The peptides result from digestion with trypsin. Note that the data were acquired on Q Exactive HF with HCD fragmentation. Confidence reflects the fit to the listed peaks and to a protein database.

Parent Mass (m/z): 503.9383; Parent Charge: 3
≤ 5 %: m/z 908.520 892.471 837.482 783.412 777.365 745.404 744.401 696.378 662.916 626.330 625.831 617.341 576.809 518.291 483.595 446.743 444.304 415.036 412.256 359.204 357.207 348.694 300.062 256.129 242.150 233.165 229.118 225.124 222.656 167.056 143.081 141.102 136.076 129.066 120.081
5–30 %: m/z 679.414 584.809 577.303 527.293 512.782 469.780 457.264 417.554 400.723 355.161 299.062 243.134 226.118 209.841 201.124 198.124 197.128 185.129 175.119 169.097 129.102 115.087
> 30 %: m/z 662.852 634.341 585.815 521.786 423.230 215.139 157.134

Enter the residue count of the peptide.
It contains 13 residues.

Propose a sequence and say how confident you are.
  EIPQELSPGDRLR (almost certain, 99%)

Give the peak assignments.
y1 = 175.119, y3 = 444.304, y3^2 = 222.656, y6^2 = 357.207, y7^2 = 400.723, y8^2 = 457.264, y9^2 = 521.786, y10^2 = 585.815, y11^2 = 634.341, y11^3 = 423.230, b2 = 243.134, y6-NH3 = 696.378, y6-NH3^2 = 348.694, y7-NH3 = 783.412, y9-H2O^2 = 512.782, y10-H2O^2 = 576.809, y10-NH3^2 = 577.303, y11-NH3^2 = 625.831, b2-H2O = 225.124, a2 = 215.139, PQ-CO internal = 198.124, LS internal = 201.124, PQ internal = 226.118, PQE internal = 355.161, y11-NH3^2 13C = 626.330